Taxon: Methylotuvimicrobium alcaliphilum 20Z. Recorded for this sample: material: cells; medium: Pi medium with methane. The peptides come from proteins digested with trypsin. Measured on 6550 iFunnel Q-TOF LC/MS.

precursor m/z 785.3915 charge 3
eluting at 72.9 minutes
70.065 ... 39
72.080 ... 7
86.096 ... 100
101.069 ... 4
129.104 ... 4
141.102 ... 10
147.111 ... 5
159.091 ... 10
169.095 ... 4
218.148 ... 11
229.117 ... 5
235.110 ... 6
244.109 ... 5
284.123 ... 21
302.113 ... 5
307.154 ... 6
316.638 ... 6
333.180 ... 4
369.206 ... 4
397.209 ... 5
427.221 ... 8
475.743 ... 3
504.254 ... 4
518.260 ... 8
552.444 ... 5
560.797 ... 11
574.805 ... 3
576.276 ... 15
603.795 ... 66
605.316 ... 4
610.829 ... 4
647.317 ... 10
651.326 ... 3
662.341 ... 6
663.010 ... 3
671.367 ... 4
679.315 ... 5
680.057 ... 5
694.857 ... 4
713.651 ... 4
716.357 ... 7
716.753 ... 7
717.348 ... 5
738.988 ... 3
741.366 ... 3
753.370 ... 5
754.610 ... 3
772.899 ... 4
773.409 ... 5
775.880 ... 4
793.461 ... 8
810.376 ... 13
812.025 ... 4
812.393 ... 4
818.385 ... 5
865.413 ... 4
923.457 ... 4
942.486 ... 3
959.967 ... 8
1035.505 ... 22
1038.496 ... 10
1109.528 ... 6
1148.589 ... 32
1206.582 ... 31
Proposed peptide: IGWPHAPFEIPADIYAGWDAK (0.99)
Mods: none
Chemical formula: C114H156N26O29
Calculated monoisotopic mass: 2353.1532 Da
Precursor mass error: -0.2 ppm
Share of listed intensity explained: 73%
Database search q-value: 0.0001
Measured neutral mass: 2353.153 Da
Residues the ladder does not order: I1-A6, P7-E9, G17-W18
Fragment matches:
  70.065 Imm-P
  86.096 Imm-L/I
  141.102 AP-CO internal
  147.111 y1
  159.091 Imm-W
  169.095 AP internal
  218.148 y2
  229.117 DI internal
  244.109 GW internal
  284.123 PAD internal
  302.113 WD internal
  333.180 y3
  397.209 IPAD internal
  518.260 b9^2
  574.805 b10^2
  576.276 y5
  603.795 y11^2
  647.317 y6
  651.326 y12-H2O^2
  662.341 b6
  716.357 b13^2
  772.899 b14^2
  810.376 y7
  923.457 y8
  1035.505 b9
  1038.496 y9
  1109.528 y10
  1148.589 b10
  1206.582 y11